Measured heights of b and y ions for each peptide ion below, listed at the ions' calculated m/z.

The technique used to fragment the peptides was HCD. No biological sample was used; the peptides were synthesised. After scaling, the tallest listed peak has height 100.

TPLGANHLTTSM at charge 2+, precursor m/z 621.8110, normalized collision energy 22
1093.564|18% [b_11]
1044.514|55% [y_10]
1006.532|38% [b_10]
931.430|88% [y_9]
905.484|77% [b_9]
804.436|59% [b_8]
571.287|100% [y_11++]
547.285|97% [b_11++]
522.761|49% [y_10++]
503.769|49% [b_10++]
453.246|36% [b_9++]
439.186|26% [y_4]
402.722|12% [b_8++]
338.138|43% [y_3]
312.192|35% [b_3]
237.090|86% [y_2]
199.108|35% [b_2]
150.058|28% [y_1]

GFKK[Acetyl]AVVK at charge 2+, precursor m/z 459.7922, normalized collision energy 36
772.472|5% [b_7]
714.487|52% [y_6]
673.403|39% [b_6]
586.392|77% [y_5]
574.335|39% [b_5]
503.298|24% [b_4]
431.281|12% [y_7++]
416.287|33% [y_4]
357.747|30% [y_6++]
345.250|13% [y_3]
333.192|5% [b_3]
287.671|5% [b_5++]
246.181|51% [y_2]
205.097|10% [b_2]
147.113|100% [y_1]

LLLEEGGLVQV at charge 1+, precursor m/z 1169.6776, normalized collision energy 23
1052.599|37% [b_10]
943.509|5% [y_9]
924.540|100% [b_9]
830.425|5% [y_8]
825.472|56% [b_8]
712.388|18% [b_7]
701.383|7% [y_7]
655.366|4% [b_6]
598.345|5% [b_5]
572.340|8% [y_6]
515.319|2% [y_5]
469.302|2% [b_4]
345.213|1% [y_3]
246.145|4% [y_2]